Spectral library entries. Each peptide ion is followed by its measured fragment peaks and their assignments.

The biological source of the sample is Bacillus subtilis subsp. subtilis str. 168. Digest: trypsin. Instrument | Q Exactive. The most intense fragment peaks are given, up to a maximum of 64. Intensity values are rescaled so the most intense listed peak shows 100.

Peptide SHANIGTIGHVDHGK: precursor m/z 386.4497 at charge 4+
#1 [110.0717,60] (imm. H)
#2 [120.0813,7]
#3 [129.1024,40] (y1-18)
#4 [130.0862,18] (y1-17)
#5 [136.0760,27]
#6 [141.0662,8]
#7 [143.1181,17]
#8 [147.1128,21] (y1)
#9 [159.0771,7]
#10 [166.0619,8]
#11 [167.0930,13]
#12 [169.1337,7]
#13 [175.1194,31]
#14 [178.0617,7]
#15 [179.0929,8]
#16 [183.1128,25]
#17 [186.1238,10] (y2-18)
#18 [187.1443,34]
#19 [195.0883,33]
#20 [197.1041,10] (a2)
#21 [197.1286,19]
#22 [200.1403,8]
#23 [204.1349,25] (y2)
#24 [208.0725,14]
#25 [211.1079,15]
#26 [215.1399,33]
#27 [225.0985,99] (b2)
#28 [226.1549,23]
#29 [228.1353,21]
#30 [244.0930,6]
#31 [244.1659,6]
#32 [248.1375,6]
#33 [254.1503,10]
#34 [266.1426,29]
#35 [278.1251,10] (b3-18)
#36 [286.1504,8]
#37 [296.1355,49] (b3)
#38 [303.1775,36]
#39 [341.1930,38] (y3)
#40 [351.1410,18]
#41 [352.1577,8]
#42 [357.1776,8]
#43 [357.2288,9]
#44 [365.1546,9]
#45 [382.1852,10] (a4)
#46 [409.1818,9] (int. GHVD)
#47 [410.1783,100] (b4)
#48 [416.2634,25]
#49 [425.2404,15]
#50 [431.7289,7] (y8^2)
#51 [434.2249,11]
#52 [456.2225,19] (y4)
#53 [514.2620,7]
#54 [518.2451,8]
#55 [531.2788,32]
#56 [545.3051,65]
#57 [546.2380,7]
#58 [555.2881,19] (y5)
#59 [602.2979,9]
#60 [642.3193,22]
#61 [659.3473,67]
#62 [692.3471,9] (y6)
#63 [749.3705,50] (y7)
#64 [1002.5096,17] (y10-18)
Match probability: 99%

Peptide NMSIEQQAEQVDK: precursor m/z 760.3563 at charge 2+
#1 [102.0553,5] (imm. E)
#2 [104.0532,10] (imm. M)
#3 [125.0714,6]
#4 [129.1024,13] (y1-18)
#5 [130.0865,9] (y1-17)
#6 [147.1129,20] (y1)
#7 [153.0660,11]
#8 [159.0588,5]
#9 [170.0926,100]
#10 [173.1288,25] (int. SI-28)
#11 [192.0682,15]
#12 [201.0693,7]
#13 [201.1246,14] (int. SI)
#14 [218.0961,68] (a2)
#15 [224.0415,6]
#16 [226.1198,3]
#17 [228.1360,2] (int. QV)
#18 [229.0641,16] (b2-17)
#19 [229.1191,3]
#20 [240.0979,13] (int. EQ-18)
#21 [243.1344,3] (int. IE)
#22 [246.0909,95] (b2)
#23 [257.1241,6] (int. QQ)
#24 [258.1094,6] (int. EQ)
#25 [262.1405,27] (y2)
#26 [298.0866,8]
#27 [299.0661,4]
#28 [311.1362,3] (int. QAE-18)
#29 [312.1554,2]
#30 [314.1525,7]
#31 [315.1129,76] (b3-18)
#32 [329.1454,8] (int. QAE)
#33 [333.1235,27] (b3)
#34 [342.1464,5]
#35 [361.2086,13] (y3)
#36 [368.1575,11] (int. EQQ-18)
#37 [386.1693,3] (int. EQQ)
#38 [428.1991,16] (b4-18)
#39 [439.1937,5]
#40 [440.1794,7]
#41 [457.2048,7] (int. EQQA)
#42 [471.2571,4] (y4-18)
#43 [472.2426,6] (y4-17)
#44 [489.2662,15] (y4)
#45 [543.2491,3]
#46 [568.2352,3]
#47 [586.2800,4]
#48 [618.3082,13] (y5)
#49 [683.3414,3]
#50 [689.3481,19] (y6)
#51 [690.3364,4]
#52 [794.4461,3]
#53 [800.3768,7] (y7-17)
#54 [813.3734,3]
#55 [817.4067,12] (y7)
#56 [902.3853,3]
#57 [928.4421,13] (y8-17)
#58 [945.4636,21] (y8)
#59 [1039.4703,3]
#60 [1056.4991,9] (y9-18)
#61 [1074.5051,51] (y9)
#62 [1187.6007,22] (y10)
#63 [1257.5879,3] (y11-17)
#64 [1274.6235,47] (y11)
Match probability: 99%